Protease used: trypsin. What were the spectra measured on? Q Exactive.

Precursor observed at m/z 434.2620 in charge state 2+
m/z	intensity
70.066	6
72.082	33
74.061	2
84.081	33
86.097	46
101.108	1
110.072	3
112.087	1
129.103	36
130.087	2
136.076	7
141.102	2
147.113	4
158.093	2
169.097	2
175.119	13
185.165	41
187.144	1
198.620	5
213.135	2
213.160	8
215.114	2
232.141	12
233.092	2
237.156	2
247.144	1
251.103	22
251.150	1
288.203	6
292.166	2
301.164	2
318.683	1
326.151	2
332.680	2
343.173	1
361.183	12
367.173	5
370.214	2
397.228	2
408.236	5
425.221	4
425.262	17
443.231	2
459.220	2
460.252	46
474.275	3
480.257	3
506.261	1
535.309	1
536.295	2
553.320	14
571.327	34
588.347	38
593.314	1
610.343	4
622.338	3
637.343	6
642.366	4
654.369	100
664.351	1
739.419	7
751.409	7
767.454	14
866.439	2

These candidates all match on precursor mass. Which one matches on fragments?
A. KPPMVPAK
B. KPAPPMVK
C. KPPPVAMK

The answer is KPAPPMVK, option B. Count of matched b and y ions: 5 for A, 7 for B and 4 for C.

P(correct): 95%
Close rivals: VITQHIR selected as M+1 (prob. 5%)
Fragment matches (first sequence): 147.113 = y(1); 474.275 = y(4); 571.327 = y(5); 642.366 = y(6); 739.419 = y(7); 370.214 = y(7)++; 622.338 = b(6); 129.103 = y(1)-H2O; 130.087 = y(1)-NH3; 101.108 = a(1); 70.066 = P immonium; 72.082 = V immonium; 84.081 = K-NH3 immonium
Likely interfering peptide: DYKVEGR, 2+, precursor 433.72. Ions: 175.119 = y(1); 232.141 = y(2); 361.183 = y(3); 460.252 = y(4); 506.261 = b(4); 588.347 = y(5); 751.409 = y(6)